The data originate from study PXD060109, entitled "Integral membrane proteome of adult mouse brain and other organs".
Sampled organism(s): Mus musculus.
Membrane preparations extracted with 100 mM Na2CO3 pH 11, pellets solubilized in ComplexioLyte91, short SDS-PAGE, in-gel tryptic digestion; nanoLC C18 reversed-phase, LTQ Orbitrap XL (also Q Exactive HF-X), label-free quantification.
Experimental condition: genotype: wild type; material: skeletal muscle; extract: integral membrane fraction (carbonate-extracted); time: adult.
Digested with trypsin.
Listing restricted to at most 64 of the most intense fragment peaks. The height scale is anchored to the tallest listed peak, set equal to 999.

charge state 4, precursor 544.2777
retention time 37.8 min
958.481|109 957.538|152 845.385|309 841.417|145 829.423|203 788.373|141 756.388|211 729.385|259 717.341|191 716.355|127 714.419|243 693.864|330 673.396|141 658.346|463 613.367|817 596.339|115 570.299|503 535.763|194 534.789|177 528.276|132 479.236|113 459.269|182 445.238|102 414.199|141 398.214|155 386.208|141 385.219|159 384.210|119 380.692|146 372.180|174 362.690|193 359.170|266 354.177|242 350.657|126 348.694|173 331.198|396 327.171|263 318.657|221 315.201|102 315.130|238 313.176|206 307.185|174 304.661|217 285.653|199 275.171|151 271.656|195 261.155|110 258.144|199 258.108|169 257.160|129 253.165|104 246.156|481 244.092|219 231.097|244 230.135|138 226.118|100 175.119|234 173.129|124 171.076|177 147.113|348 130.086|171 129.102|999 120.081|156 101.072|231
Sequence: [Carbamidomethyl]-IRDQM[Oxidation]AATEQDKTPLQQK (prob. 45%); or IRD[Carbamidomethyl]QM[Oxidation]AATEQDKTPLQQK (prob. 30%)
Neutral mass: 2173.082 Da
Peak identities (top candidate):
* 101.072 = immonium Q
* 129.102 = y1-H2O
* 130.086 = y1-NH3
* 147.113 = y1
* 257.160 = y2-H2O
* 258.144 = y2-NH3
* 275.171 = y2
* 285.653 = b4 2+
* 307.185 = y5 2+
* 350.657 = b5-NH3 2+
* 359.170 = b5 2+
* 385.219 = y3-H2O
* 386.208 = y3-NH3
* 528.276 = precursor-CH4SO 4+
* 534.789 = y9-NH3 2+
* 570.299 = b4
* 596.339 = y5-NH3
* 613.367 = y5
* 658.346 = y11 2+
* 693.864 = y12 2+
* 714.419 = y6
* 717.341 = b5
* 729.385 = y13 2+
* 788.373 = b6
* 957.538 = y8